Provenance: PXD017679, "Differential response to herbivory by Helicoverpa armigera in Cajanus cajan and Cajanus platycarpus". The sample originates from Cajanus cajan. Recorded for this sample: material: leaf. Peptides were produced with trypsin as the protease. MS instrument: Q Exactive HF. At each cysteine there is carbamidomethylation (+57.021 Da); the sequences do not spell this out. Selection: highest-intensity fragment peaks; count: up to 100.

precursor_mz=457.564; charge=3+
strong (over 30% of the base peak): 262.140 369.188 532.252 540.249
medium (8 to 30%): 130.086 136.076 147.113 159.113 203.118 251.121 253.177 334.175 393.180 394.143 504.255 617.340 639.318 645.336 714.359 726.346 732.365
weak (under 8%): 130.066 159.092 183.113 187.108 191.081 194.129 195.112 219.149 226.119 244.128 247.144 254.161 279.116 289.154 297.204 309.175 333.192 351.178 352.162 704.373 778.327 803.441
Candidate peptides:
#1 RPDYISVFMDK [99%]
Monoisotopic mass: 1369.6700 Da | Intensity explained: 87% | Source protein: Superoxide dismutase (KK1_023133, A0A151T157) | Location: 218-228 | Species: Cajanus cajan
Peak labels:
mz,ion
130.086,y1-NH3
136.076,immonium Y
147.113,y1
159.113,internal SV-CO
187.108,internal SV
219.149,internal VF-CO
244.128,y2-H2O
247.144,internal VF
251.121,internal FM-CO
254.161,b2
262.140,y2
279.116,internal FM
334.175,internal SVF
351.178,b3-H2O
352.162,b3-NH3
369.188,b3
393.180,y3
394.143,internal FMD
504.255,a4
532.252,b4
540.249,y4
617.340,a5
639.318,y5
645.336,b5
704.373,a6
714.359,b6-H2O
726.346,y6
732.365,b6